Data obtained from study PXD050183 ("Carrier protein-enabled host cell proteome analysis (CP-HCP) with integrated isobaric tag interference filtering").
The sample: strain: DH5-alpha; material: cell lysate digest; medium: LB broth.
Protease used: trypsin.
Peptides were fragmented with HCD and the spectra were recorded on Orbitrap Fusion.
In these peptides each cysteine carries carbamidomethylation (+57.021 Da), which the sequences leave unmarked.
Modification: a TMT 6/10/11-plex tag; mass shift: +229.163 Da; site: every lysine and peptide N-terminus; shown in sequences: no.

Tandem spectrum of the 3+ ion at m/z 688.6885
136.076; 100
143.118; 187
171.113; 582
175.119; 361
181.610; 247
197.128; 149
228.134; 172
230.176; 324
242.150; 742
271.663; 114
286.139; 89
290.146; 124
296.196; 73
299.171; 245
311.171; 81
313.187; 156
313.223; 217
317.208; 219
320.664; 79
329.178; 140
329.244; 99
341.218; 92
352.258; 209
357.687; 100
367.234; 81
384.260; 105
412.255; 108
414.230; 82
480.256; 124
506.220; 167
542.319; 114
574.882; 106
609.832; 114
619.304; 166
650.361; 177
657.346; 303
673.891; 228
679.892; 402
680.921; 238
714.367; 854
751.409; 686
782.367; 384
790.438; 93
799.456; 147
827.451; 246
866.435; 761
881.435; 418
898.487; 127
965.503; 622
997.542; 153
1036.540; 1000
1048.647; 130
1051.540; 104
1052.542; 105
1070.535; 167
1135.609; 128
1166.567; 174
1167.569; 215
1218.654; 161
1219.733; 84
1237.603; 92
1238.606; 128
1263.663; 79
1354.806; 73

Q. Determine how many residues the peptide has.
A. Peptide length = 17 residues.

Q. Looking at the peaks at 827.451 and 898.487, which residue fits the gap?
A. Subtraction gives 71.036, which matches the residue mass of alanine (A) (71.037).

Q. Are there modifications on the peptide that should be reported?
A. Yes. The peptide carries the following: deamidation on N8.

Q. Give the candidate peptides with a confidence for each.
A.
1) SPQDGLAN[Deamidated]GIVYISEDR (99%)

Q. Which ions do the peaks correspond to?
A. 136.076 = Imm-Y; 175.119 = y1+; 242.150 = int GLA; 286.139 = int DGL; 290.146 = y2+; 506.220 = y4+; 619.304 = y5+; 657.346 = b4+; 714.367 = b5+; 782.367 = y6+; 827.451 = b6+; 881.435 = y7+; 898.487 = b7+; 1051.540 = y9+; 1052.542 = y9+ isotope; 1070.535 = b9+; 1166.567 = y10+; 1167.569 = y10+ isotope; 1237.603 = y11+; 1238.606 = y11+ isotope